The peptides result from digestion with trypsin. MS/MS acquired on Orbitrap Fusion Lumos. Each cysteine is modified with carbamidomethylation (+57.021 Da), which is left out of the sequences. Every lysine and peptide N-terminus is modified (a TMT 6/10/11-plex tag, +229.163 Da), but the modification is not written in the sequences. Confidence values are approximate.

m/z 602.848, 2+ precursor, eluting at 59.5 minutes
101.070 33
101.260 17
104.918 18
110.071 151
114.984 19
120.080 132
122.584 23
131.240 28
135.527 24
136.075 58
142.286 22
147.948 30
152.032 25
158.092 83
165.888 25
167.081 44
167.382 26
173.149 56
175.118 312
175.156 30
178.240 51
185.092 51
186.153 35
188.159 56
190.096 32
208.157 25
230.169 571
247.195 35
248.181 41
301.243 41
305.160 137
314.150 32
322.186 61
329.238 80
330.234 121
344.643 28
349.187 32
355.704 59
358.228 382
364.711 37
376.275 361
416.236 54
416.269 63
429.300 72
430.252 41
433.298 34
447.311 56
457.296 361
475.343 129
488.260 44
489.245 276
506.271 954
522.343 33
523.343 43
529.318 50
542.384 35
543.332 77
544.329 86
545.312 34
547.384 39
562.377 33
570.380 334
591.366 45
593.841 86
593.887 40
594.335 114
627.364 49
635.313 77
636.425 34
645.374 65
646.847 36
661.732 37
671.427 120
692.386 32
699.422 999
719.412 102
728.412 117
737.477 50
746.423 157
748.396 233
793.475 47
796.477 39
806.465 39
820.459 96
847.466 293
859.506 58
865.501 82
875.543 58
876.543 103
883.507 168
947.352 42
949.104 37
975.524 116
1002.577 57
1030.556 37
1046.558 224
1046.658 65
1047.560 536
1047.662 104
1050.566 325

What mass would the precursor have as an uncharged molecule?
1203.681 Da = 2 × (m/z − 1.00728).

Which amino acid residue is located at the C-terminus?
R, arginine.

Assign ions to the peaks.
101.070 is imm(Q), 120.080 is imm(F), 158.092 is y1-NH3+, 167.081 is internal PS-H2O, 175.118 is y1+, 185.092 is internal PS, 230.169 is whole tag, 305.160 is y2-NH3+, 322.186 is y2+, 330.234 is a1+, 358.228 is b1+, 429.300 is a2+, 457.296 is b2+, 488.260 is y4-H2O+, 489.245 is y4-NH3+, 506.271 is y4+, 542.384 is a3+, 570.380 is b3+, 593.841 is precursor-H2O++, 594.335 is precursor-NH3++, 635.313 is y5+, 671.427 is a4+, 699.422 is b4+, 748.396 is y6+, 796.477 is b5+, 847.466 is y7+, 865.501 is b6-H2O+, 883.507 is b6+

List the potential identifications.
QVLEPSFR, probability 0.99